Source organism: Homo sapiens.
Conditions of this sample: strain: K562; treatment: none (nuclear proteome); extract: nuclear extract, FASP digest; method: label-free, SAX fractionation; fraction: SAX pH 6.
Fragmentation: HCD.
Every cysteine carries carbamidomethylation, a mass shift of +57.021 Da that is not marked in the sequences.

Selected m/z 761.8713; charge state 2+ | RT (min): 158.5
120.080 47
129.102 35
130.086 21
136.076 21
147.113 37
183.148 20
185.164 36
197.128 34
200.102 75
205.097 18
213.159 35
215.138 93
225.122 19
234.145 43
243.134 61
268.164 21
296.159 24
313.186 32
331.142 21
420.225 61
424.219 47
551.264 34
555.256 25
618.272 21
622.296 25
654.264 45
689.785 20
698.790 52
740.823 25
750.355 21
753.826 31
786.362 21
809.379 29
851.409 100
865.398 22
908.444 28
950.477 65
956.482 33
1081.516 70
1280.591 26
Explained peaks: 147.113 y1, 234.145 y2, 420.225 y3, 551.264 y4, 622.296 y5, 750.355 y6, 851.409 y7, 950.477 y8, 1081.516 y9, 243.134 b2, 129.102 y1-H2O, 130.086 y1-NH3, 225.122 b2-H2O, 296.159 b3-H2O, 424.219 b4-H2O, 555.256 b5-H2O, 215.138 a2, 200.102 internal-AQ, 313.186 internal-LAQ, 331.142 internal-AQM
Interpretation: ELAQMVTQAMWSK, secure
Molecular formula: C66H107N17O20S2
Calculated mass: 1521.7320 Da
Protein: U5 small nuclear ribonucleoprotein 200 kDa helicase (SNRNP200, O75643)
Position in protein: 1944-1956
Taxon: Homo sapiens
Precursor neutral mass: 1521.728 Da
Residues whose order the peaks leave open: E1-L2, A3-Q4